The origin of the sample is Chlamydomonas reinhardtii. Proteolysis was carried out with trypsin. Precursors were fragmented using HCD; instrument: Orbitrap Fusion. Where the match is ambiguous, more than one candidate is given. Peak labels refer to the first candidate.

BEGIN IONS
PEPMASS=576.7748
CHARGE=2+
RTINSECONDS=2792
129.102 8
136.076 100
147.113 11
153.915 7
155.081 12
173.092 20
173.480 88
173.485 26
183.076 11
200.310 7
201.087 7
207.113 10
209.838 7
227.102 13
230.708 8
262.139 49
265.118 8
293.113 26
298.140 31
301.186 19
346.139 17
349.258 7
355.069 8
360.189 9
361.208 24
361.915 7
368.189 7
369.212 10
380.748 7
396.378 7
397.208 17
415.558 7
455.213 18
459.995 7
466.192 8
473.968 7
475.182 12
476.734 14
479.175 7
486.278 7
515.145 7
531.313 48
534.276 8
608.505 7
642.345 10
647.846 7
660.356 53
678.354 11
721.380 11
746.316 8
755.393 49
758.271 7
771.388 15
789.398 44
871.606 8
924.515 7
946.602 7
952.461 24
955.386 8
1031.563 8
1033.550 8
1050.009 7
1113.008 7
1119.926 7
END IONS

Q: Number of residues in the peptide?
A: Peptide length = 10 residues.

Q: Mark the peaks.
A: y1 +K at 147.113; y2 +D at 262.139; y3 +V at 361.208; y5 +GL at 531.313; y6 +E at 660.356; y7 +E at 789.398; y8 +Y at 952.461; y8 2+ at 476.734; b2 +EA at 201.087; y1-H2O at 129.102; y6-H2O at 642.345; y7-H2O at 771.388; b2-H2O at 183.076; b3-H2O at 346.139; b4-H2O at 475.182; a2 at 173.092; int YE-CO at 265.118; int YE at 293.113; int YEEG at 479.175; Y immonium at 136.076

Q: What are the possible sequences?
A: EAYEEGLVDK
Conf.: 99%
Alternative assignments: none close

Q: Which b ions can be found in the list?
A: b2.

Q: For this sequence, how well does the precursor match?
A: The calculated m/z is 576.7746, so the error is +0.4 ppm.

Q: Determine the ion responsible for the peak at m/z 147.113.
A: m/z 147.113 = y1; the last residue (K), charge 1+.